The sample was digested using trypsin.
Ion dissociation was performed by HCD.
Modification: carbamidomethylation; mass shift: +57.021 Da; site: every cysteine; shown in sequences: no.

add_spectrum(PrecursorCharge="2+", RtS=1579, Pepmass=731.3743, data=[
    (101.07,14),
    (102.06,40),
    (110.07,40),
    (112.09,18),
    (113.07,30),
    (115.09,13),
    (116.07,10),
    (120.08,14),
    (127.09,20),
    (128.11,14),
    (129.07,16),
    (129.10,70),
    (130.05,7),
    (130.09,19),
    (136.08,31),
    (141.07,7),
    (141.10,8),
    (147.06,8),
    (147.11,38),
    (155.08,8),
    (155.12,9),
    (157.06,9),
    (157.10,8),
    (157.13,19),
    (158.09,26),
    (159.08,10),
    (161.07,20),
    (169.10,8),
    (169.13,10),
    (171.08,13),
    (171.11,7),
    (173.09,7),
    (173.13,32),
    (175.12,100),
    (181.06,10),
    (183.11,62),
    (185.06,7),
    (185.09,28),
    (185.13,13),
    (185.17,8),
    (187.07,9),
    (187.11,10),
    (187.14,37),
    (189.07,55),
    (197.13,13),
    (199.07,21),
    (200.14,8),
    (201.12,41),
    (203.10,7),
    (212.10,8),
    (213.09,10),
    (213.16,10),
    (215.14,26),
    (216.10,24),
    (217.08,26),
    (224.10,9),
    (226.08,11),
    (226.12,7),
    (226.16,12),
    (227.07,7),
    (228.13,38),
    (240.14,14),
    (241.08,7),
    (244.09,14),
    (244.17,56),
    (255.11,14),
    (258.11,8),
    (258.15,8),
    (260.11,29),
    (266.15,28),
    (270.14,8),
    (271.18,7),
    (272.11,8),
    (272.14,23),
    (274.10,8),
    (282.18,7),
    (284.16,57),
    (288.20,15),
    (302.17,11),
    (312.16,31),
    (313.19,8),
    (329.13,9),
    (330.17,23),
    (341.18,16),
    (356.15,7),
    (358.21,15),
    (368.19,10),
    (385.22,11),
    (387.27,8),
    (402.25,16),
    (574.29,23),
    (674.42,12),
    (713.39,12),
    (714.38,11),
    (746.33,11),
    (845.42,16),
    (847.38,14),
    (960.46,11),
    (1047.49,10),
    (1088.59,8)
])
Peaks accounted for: 147.11 [y1 +K] | 244.17 [y2 +P] | 358.21 [y3 +N] | 574.29 [y5 +SE] | 746.33 [y7 +GD] | 847.38 [y8 +T] | 960.46 [y9 +L] | 1047.49 [y10 +S] | 201.12 [b2 +VT] | 302.17 [b3 +T] | 129.10 [y1-18] | 130.09 [y1-17] | 226.16 [y2-18] | 341.18 [y3-17] | 183.11 [b2-18] | 284.16 [b3-18] | 173.13 [a2] | 274.10 [int TGD] | 102.06 [E immonium]
First choice: VTTLSLTGDSENPK (99%)
Modifications: none | Molecular formula: C61H104N16O25 | Calculated monoisotopic mass: 1460.7359 Da | Mass error: -1.2 ppm | Explained intensity: 30% | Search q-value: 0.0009 | Order not fixed by the main ion series: V1-T2, G8-D9, S10-E11